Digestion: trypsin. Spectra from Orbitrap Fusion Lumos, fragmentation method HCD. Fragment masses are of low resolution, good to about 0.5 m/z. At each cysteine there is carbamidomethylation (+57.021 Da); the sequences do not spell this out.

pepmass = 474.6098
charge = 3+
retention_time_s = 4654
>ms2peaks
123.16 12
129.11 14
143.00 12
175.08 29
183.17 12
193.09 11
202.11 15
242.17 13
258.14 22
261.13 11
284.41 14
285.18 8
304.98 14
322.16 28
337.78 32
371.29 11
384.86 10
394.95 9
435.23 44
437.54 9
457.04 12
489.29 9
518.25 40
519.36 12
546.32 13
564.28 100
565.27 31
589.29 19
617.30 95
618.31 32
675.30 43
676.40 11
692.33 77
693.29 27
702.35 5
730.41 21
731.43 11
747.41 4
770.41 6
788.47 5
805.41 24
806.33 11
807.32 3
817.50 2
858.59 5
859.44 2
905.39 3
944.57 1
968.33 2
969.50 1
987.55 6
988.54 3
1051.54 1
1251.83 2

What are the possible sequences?
KEFLVLQEIFR - 98%

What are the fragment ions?
175.08: y1 +R, 322.16: y2 +F, 435.23: y3 +I, 564.28: y4 +E, 692.33: y5 +Q, 805.41: y6 +L, 258.14: b2 +KE, 518.25: b4 +FL, 617.30: b5 +V, 730.41: b6 +L, 858.59: b7 +Q, 987.55: b8 +E, 546.32: y4-H2O, 675.30: y5-NH3, 337.78: y5-H2O++, 788.47: y6-NH3, 519.36: b4 M+1, 565.27: y4 M+1, 618.31: b5 M+1, 676.40: y5-NH3 M+1, 693.29: y5 M+1, 731.43: b6 M+1, 806.33: y6 M+1, 859.44: b7 M+1, 988.54: b8 M+1

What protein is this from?
Calcium uptake protein 3, mitochondrial (Micu3, Q9CTY5), residues 248 to 258.

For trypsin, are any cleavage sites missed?
Yes, 1; the enzyme did not cut after K1.

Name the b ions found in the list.
b2, b4, b5, b6, b7 and b8.